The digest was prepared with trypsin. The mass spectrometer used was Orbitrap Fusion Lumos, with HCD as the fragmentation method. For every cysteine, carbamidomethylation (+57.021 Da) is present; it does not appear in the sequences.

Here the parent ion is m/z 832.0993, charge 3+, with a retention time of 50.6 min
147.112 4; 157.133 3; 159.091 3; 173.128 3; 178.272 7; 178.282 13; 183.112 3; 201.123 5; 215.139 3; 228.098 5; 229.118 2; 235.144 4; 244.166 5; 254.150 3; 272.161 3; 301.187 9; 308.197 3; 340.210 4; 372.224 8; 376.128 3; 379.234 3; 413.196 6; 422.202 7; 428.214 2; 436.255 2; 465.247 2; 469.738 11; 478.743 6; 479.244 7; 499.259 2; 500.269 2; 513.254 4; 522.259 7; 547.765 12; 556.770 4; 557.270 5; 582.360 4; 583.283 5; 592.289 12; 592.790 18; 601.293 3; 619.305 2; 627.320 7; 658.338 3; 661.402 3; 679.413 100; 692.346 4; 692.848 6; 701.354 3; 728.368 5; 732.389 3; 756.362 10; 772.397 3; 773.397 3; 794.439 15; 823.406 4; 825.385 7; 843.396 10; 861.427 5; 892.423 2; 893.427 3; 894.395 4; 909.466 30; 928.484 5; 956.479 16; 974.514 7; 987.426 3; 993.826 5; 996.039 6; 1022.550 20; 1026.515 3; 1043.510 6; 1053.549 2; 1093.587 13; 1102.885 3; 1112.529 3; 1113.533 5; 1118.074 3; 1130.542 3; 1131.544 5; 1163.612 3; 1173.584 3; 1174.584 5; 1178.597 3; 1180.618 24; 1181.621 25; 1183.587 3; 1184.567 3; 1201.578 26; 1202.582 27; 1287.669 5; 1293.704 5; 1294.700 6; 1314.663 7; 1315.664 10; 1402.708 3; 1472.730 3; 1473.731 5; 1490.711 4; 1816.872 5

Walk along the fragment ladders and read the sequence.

At charge 3+, a precursor m/z of 832.0993 gives a neutral mass of 2493.276 Da.

Reading the y ions from the C-terminus, with water plus a proton (19.018) as the start:
y1 147.112: +128.094 = K
y2 244.166: +97.054 = P
y3 301.187: +57.021 = G
y4 372.224: +71.037 = A
y6 582.360: +210.136 = a gap that may be L/I + P (this step gives no order)
y7 679.413: +97.053 = P
y8 794.439: +115.026 = D
y9 909.466: +115.027 = D
y10 1022.550: +113.084 = L/I
y11 1093.587: +71.037 = A
y12 1180.618: +87.031 = S
y13 1293.704: +113.086 = L/I
How far from the last y ion to MH+? 1200.58 = a gap that this step does not resolve

b ions: N-terminus first, starting mass one proton (1.007):
b? 499.259: +498.252 = a gap that this step does not resolve
b? 627.320: +128.061 = Q
b? 756.362: +129.042 = E
b? 843.396: +87.034 = S
b? 956.479: +113.083 = L/I
b? 1043.510: +87.031 = S
b? 1130.542: +87.032 = S
b? 1201.578: +71.036 = A
b? 1314.663: +113.085 = L/I
b? 1472.730: +158.067 = a gap that may be A + S, or G + T (this step gives no order)

So far the sequence reads {498.252}QESLSSALSALDDP{210.136}AGPK, with masses in place of the unread parts. Leu and Ile weigh the same, so both are written L.

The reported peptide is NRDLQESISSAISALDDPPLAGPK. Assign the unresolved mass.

Gap 498.252 -> NRDL (498.255)
Gap 210.136 -> PL (210.137)
The whole peptide comes to 2493.271 Da, against 2493.276 measured.

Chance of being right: 99%
Peak identities:
y1 147.112
SI-28 internal 173.128
SI-18 internal 183.112
SI internal 201.123
DL internal 229.118
y2 244.166
SAI-18 internal 254.150
SAI internal 272.161
y3 301.187
PPL internal 308.197
y7(2+) 340.210
y4 372.224
PPLA internal 379.234
b7-18(2+) 413.196
b7(2+) 422.202
PPLAG internal 436.255
b8-18(2+) 469.738
b8(2+) 478.743
b8(2+) isotope 479.244
b4 499.259
b9-18(2+) 513.254
b9(2+) 522.259
b10-18(2+) 556.770
y6 582.360
b11-18(2+) 592.289
b11(2+) 601.293
b5 627.320
y7 679.413
b13-18(2+) 692.346
b13-18(2+) isotope 692.848
b13(2+) 701.354
a6 728.368
b6 756.362
y8 794.439
b7-18 825.385
b7 843.396
y9 909.466
a8 928.484
b8 956.479
y10 1022.550
b9 1043.510
y11 1093.587
b10-18 1112.529
b10 1130.542
b10 isotope 1131.544
a11 1173.584
b23(2+) 1174.584
y12 1180.618
y23-18(2+) 1181.621
b11 1201.578
b11 isotope 1202.582
y13 1293.704
y13 isotope 1294.700
b12 1314.663
b12 isotope 1315.664
b14 1472.730
b14 isotope 1473.731